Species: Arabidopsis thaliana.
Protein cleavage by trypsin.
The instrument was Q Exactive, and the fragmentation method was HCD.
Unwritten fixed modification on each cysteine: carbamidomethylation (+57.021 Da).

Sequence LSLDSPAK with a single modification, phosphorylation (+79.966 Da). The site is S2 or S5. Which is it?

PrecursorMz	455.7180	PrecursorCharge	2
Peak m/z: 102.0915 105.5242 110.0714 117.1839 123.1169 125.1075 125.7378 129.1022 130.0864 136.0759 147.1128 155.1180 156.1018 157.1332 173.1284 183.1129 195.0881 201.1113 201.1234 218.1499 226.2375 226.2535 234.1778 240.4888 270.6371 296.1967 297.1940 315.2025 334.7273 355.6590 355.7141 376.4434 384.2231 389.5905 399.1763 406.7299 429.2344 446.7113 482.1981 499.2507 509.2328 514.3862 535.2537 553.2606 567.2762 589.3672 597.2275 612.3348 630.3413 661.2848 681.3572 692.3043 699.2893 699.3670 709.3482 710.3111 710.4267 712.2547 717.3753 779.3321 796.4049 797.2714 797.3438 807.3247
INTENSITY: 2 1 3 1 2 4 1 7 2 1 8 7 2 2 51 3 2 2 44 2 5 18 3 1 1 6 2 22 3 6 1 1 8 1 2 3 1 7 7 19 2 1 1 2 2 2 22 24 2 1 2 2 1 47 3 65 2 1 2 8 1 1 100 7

y4 at 482.1981, y5 at 597.2275 and y6 at 710.3111 can be explained by S5 but not by S2. Position of the modification: S5. Written out: LSLDS[+79.9663]PAK.

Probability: 99%
Annotation:
* 129.1022 = y1-18
* 130.0864 = y1-17
* 147.1128 = y1
* 173.1284 = a2
* 183.1129 = b2-18
* 201.1234 = b2
* 218.1499 = y2
* 296.1967 = b3-18
* 297.1940 = y3-18
* 315.2025 = y3
* 355.6590 = y6^2
* 384.2231 = y4-98
* 399.1763 = y7^2
* 406.7299 = precursor-98^2
* 429.2344 = b4
* 446.7113 = precursor-18^2
* 482.1981 = y4
* 499.2507 = y5-98
* 597.2275 = y5
* 612.3348 = y6-98
* 692.3043 = y6-18
* 699.3670 = y7-98
* 710.3111 = y6
* 779.3321 = y7-18
* 797.3438 = y7